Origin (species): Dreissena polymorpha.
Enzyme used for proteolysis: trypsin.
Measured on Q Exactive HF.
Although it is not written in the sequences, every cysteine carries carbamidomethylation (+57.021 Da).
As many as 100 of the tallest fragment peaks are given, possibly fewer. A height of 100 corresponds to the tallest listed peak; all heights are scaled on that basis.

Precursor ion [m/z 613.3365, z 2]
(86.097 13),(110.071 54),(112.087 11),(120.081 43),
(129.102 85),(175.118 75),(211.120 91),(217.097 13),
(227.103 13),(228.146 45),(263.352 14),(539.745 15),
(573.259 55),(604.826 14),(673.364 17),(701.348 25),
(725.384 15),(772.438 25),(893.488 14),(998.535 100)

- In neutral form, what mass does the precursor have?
  1224.658 Da, where the mass equals 2 times (m/z − 1.00728).

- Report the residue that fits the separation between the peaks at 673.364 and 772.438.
  The observed gap, 99.074, agrees with the residue mass of valine (V), 99.068.

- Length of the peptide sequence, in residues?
  A total of 12 residues.

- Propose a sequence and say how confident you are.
  * ARPEVTAPASAR (confidence 99%)

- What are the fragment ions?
  imm(R-NH3) 112.087
y1 175.118
b2-NH3 211.120
int PE 227.103
b2 228.146
prec-NH3++ 604.826
y7 673.364
b7 725.384
y8 772.438
b9 893.488
y10 998.535

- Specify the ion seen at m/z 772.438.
  Identity of m/z 772.438: y8 - the last 8 residues (VTAPASAR), charge 1+.

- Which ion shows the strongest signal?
  The identity of the m/z 998.535 peak is y10: the last 10 residues (PEVTAPASAR), charge 1+.

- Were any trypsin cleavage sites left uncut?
  No.